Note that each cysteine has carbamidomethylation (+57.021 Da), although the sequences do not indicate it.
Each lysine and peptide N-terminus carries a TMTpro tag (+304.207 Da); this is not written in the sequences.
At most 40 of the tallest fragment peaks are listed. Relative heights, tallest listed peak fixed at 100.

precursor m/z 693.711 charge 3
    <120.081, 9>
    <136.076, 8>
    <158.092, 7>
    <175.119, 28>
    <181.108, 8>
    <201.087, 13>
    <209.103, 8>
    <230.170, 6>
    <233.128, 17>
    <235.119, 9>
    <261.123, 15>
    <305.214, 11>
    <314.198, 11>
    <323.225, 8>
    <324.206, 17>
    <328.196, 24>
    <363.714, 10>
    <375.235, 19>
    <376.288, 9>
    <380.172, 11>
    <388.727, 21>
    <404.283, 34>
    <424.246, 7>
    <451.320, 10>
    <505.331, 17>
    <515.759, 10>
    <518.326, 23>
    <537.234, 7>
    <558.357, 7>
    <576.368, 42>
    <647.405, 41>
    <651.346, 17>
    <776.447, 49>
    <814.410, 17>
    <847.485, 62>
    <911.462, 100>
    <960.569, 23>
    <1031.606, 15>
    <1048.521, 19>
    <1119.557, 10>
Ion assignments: [(175.119, "y1 +R"), (375.235, "y3 +SL"), (651.346, "y5 +FE"), (814.410, "y6 +Y"), (911.462, "y7 +P"), (1048.521, "y8 +H"), (1119.557, "y9 +A"), (404.283, "b1 +V"), (505.331, "b2 +T"), (576.368, "b3 +A"), (647.405, "b4 +A"), (776.447, "b5 +E"), (847.485, "b6 +A"), (960.569, "b7 +L"), (1031.606, "b8 +A"), (158.092, "y1-NH3"), (515.759, "y8-H2O 2+"), (558.357, "b3-H2O"), (376.288, "a1"), (181.108, "internal AH-CO"), (201.087, "internal AE"), (209.103, "internal AH"), (233.128, "internal PY-CO"), (235.119, "internal HP"), (261.123, "internal PY"), (537.234, "internal PYFE"), (120.081, "Imm-F"), (136.076, "Imm-Y"), (305.214, "intact tag")]
Proposed peptides:
  VTAAEALAHPYFESLR	0.99
Modifications: only the fixed ones | Chemical formula: C89[13C]7H148N22[15N]2O27 | Theoretical neutral mass: 2078.1121 Da | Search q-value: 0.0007 | Protein match: Mitogen-activated protein kinase 12 (Mapk12, Q63538) | Taxon: Rattus norvegicus | Neutral mass: 2078.111 Da | Residues the ladder does not order: F12-E13, S14-L15

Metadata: The biological material was derived from Rattus norvegicus. Sample conditions: material: whole brain. The protease here was trypsin. Fragmentation by HCD; spectra measured on Orbitrap Fusion.